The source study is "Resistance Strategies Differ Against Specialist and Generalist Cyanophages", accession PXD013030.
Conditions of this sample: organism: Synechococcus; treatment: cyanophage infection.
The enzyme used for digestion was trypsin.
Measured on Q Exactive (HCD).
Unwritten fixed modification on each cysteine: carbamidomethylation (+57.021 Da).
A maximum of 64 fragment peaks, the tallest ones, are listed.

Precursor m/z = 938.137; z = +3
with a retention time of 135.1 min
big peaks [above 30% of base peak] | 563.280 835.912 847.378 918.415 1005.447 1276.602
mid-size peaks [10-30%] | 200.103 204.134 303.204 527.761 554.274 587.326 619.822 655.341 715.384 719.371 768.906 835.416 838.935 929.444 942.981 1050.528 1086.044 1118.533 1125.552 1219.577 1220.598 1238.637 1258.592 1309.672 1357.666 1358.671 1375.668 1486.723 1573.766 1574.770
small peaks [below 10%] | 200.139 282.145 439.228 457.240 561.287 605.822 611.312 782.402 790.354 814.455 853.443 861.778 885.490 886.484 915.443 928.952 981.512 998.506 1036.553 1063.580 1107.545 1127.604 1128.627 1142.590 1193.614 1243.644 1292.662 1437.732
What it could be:
* EQAKPIADSNAIAQVGTISAGNDEEVGK	98%
Chemical formula: C117H194N34O46
Matched intensity: 73%
Backbone bonds with an ion: 17 of 27
Order not shown by the fragments: E1-K4, P5-D8, S9-N10, N22-D23, G27-K28
Fragment assignments:
1005.447,y10
1276.602,y13
847.378,y8
563.280,b11++
918.415,y9
835.912,y17-NH3++
1125.552,b11
1118.533,y11
1238.637,b12
204.134,y2
1219.577,y12
1358.671,y14-H2O 13C
1375.668,y14
1309.672,b13
768.906,b15++
1574.770,y16
619.822,b12++
554.274,b11-H2O++
719.371,b14++
1357.666,y14-H2O
527.761,b10++
1258.592,y13-H2O
655.341,b13++
200.103,int QA
303.204,y3
838.935,b17-H2O++
200.139,int AK
1437.732,b14
561.287,y5
853.443,b8
439.228,b4-H2O
1107.545,b11-H2O
790.354,y7
611.312,b12-NH3++
457.240,b4